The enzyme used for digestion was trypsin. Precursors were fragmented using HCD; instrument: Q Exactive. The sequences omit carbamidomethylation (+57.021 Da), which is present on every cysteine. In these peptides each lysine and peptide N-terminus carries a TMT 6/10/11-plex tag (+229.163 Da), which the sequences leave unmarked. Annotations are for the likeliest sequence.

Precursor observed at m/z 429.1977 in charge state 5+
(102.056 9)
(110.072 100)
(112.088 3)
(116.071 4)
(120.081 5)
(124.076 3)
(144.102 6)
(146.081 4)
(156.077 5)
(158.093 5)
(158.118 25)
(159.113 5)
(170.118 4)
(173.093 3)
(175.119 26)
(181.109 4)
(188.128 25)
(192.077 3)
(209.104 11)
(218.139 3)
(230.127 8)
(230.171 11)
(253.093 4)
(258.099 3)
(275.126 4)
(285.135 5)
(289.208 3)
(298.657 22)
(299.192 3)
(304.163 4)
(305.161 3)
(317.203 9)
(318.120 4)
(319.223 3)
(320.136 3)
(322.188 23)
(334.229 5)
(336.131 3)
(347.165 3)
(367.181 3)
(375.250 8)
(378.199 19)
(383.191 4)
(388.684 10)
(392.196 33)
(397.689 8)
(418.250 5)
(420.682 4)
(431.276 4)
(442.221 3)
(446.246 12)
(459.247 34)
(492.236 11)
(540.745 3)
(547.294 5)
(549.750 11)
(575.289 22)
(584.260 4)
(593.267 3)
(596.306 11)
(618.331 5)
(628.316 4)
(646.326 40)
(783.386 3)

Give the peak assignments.
102.056 [imm(E)] | 110.072 [imm(H)] | 112.088 [imm(R-NH3)] | 120.081 [imm(F)] | 158.093 [y1-NH3] | 175.119 [y1] | 181.109 [internal AH-CO] | 209.104 [internal AH] | 230.127 [y3²⁺] | 230.171 [whole tag] | 253.093 [internal DH] | 275.126 [internal HH] | 285.135 [internal HF] | 289.208 [a1] | 298.657 [y4²⁺] | 305.161 [y2-NH3] | 317.203 [b1] | 322.188 [y2] | 347.165 [y5-H2O²⁺] | 383.191 [b5-H2O²⁺] | 392.196 [b5²⁺] | 418.250 [a2] | 420.682 [y6-H2O²⁺] | 442.221 [y3-NH3] | 446.246 [b2] | 459.247 [y3] | 492.236 [b7²⁺] | 540.745 [b8-H2O²⁺] | 547.294 [a3] | 549.750 [b8²⁺] | 575.289 [b3] | 584.260 [b9-H2O²⁺] | 593.267 [b9²⁺] | 596.306 [y4] | 618.331 [a4] | 628.316 [b4-H2O] | 646.326 [b4] | 783.386 [b5]

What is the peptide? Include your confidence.
SEEAHAEDSVM[+15.9949]DHHFR
P(correct): 99%

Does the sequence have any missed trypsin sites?
Zero missed sites.

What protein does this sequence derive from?
SERPINE1 mRNA-binding protein 1 (Serbp1, Q9CY58), residues 329 to 344.

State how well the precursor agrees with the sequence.
Computed m/z 429.1960, giving +4.0 ppm error.

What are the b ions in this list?
b1, b2, b3, b4, b5, b7, b8 and b9.